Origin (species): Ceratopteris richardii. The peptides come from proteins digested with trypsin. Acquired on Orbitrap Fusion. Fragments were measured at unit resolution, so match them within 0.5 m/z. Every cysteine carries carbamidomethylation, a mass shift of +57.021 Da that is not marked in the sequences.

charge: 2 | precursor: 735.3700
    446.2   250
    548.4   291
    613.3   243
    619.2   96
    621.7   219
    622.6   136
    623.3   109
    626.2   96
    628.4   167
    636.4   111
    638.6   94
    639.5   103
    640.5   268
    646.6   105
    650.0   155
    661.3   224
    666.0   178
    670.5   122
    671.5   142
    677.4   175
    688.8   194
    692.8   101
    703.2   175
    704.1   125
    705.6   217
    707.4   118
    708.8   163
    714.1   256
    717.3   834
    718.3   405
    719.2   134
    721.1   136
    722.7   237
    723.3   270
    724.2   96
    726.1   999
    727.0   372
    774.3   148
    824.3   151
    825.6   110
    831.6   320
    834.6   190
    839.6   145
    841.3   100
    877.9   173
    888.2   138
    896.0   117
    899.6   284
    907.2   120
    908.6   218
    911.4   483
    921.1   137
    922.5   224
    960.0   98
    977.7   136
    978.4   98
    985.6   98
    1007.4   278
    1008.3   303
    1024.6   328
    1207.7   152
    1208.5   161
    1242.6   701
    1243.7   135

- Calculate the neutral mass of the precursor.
  1468.725 Da, found by subtracting 1.00728 from the m/z and multiplying the difference by 2.

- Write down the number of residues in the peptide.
  A total of 12 residues.

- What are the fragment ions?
  446.2 b3+, 548.4 y5+, 628.4 b5-H2O+, 661.3 y6+, 726.1 precursor-H2O++, 911.4 y8+, 922.5 b7+, 1024.6 y9+, 1242.6 y10+, 1243.7 y10+ isotope

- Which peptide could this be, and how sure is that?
  NIW(+31.99)LSYLSQADK, 0.90

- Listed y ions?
  y5, y6, y8, y9 and y10.

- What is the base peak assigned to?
  That peak, m/z 726.1, is precursor-H2O++: the whole peptide after loss of water.

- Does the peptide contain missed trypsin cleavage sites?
  Zero.

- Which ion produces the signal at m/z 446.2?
  At m/z 446.2: b3+, corresponding to the first 3 residues (NIW), charge 1+.